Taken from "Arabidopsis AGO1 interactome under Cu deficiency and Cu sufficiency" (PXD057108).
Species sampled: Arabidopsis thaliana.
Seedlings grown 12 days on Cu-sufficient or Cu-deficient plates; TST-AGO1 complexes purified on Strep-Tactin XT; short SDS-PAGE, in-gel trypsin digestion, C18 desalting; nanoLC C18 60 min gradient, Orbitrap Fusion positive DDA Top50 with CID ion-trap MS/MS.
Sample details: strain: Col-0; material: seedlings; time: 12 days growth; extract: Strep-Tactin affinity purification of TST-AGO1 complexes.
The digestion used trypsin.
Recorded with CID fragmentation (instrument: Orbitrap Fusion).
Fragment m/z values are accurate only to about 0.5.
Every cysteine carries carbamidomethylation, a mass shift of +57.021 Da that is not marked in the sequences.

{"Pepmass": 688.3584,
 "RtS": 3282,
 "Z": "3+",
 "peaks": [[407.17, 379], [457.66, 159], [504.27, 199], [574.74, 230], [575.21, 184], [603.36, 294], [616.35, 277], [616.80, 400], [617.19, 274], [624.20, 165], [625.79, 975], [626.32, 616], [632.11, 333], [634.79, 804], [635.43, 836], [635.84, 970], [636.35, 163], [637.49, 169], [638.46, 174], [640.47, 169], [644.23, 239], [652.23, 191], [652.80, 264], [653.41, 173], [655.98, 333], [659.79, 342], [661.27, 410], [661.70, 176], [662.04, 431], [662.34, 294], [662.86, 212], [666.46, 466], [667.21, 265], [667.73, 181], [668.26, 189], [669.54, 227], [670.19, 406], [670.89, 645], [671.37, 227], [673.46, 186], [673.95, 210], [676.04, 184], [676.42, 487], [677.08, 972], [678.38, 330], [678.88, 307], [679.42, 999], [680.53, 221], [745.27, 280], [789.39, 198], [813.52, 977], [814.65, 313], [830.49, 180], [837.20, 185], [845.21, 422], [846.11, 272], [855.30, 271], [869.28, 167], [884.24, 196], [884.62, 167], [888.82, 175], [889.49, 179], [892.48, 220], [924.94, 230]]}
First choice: RMIGTDAFQETPIVEVTR
Match probability: 0.99
Modified residues: none
Molecular formula: C89H147N25O29S
Monoisotopic mass: 2062.0517 Da
Error: +0.8 ppm
Share of listed intensity explained: 19%
Identified fragments: 504.27: y(4), 575.21: b(10) 2+, 603.36: y(5), 625.79: b(11) 2+, 659.79: y(11) 2+, 745.27: b(7), 813.52: y(7), 814.65: y(7) M+1, 845.21: b(15) 2+, 892.48: b(8)